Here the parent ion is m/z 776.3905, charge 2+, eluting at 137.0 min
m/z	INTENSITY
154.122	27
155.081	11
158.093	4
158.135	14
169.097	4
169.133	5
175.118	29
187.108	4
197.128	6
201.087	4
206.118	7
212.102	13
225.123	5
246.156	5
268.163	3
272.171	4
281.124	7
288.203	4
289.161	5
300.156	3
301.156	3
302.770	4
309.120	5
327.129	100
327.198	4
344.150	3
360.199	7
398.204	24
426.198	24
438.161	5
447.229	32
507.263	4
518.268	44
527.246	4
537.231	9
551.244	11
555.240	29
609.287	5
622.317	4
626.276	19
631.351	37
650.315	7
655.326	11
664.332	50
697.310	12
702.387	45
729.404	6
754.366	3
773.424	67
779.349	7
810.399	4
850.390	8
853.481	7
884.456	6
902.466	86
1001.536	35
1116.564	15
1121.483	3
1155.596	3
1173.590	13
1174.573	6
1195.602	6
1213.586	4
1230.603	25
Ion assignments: {"y1 +R": 175.118, "y2 +A": 246.156, "y3 +N": 360.199, "y4 +S": 447.229, "y5 +A": 518.268, "y6 +L": 631.351, "y7 +A": 702.387, "y8 +A": 773.424, "y9 +E": 902.466, "y10 +V": 1001.536, "y11 +D": 1116.564, "y12 +G": 1173.590, "y13 +G": 1230.603, "y14²⁺ +P": 664.332, "b2 +[Gln->pyro-Glu]-QL": 225.123, "b6": 551.244, "b7 +V": 650.315, "b8 +E": 779.349, "b9 +A": 850.390, "y1-NH3": 158.093, "y9-H2O": 884.456, "y13-NH3": 1213.586, "y14-H2O²⁺": 655.326, "b13-H2O": 1174.573, "a2": 197.128, "a7": 622.317, "internal-PG": 155.081, "internal-EA": 201.087, "internal-PGG": 212.102, "internal-LPG": 268.163, "internal-VEA": 300.156, "internal-PGGD": 327.129, "internal-PGGDV": 426.198, "internal-PGGDVE": 555.240}
Proposed peptide: [Gln->pyro-Glu]-QLPGGDVEAALASNAR (0.99)
Elemental formula: C65H106N20O24; Precursor error: -1.6 ppm; Explained intensity: 78%; Bond coverage: 14 of 15; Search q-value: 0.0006; From protein: Peptidase M3A/M3B catalytic domain-containing protein (CHLRE_02g073400v5, A0A2K3DZZ0); Residues: 322-337; Taxon: Chlamydomonas reinhardtii; Order taken from the database: Q1-L2

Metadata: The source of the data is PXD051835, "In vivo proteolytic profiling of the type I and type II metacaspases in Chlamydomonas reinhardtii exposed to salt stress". The material is from Chlamydomonas reinhardtii. The sample: material: cells; extract: N-terminal peptides enriched by strong cation exchange; mix: wild type (light label) and metacaspase mutant (heavy label). Proteins were digested with trypsin. MS/MS on Q Exactive HF, fragmentation by HCD.